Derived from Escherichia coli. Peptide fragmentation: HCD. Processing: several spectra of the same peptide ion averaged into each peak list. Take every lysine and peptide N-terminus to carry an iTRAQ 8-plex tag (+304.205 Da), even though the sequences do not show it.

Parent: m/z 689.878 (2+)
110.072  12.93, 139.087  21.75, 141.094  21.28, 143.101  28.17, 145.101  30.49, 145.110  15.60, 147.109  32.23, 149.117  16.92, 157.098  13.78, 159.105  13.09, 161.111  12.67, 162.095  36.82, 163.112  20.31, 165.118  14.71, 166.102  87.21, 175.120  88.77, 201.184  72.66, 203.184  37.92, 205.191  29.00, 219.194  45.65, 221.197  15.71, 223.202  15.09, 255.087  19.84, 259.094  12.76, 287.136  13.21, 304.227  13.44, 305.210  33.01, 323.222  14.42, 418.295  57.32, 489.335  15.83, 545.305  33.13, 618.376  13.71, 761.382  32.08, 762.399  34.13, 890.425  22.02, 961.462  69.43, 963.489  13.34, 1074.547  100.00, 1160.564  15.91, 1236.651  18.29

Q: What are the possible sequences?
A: LAESEGAIER, high, 99%

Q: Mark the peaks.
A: y_1+ at 175.12 | y_2-NH3+ at 287.14 | cleaved tag at 305.21 | b_1+ at 418.30 | b_2+ at 489.34 | y_5+ at 545.31 | b_3+ at 618.38 | y_7+ at 761.38 | y_8+ at 890.43 | y_9+ at 961.46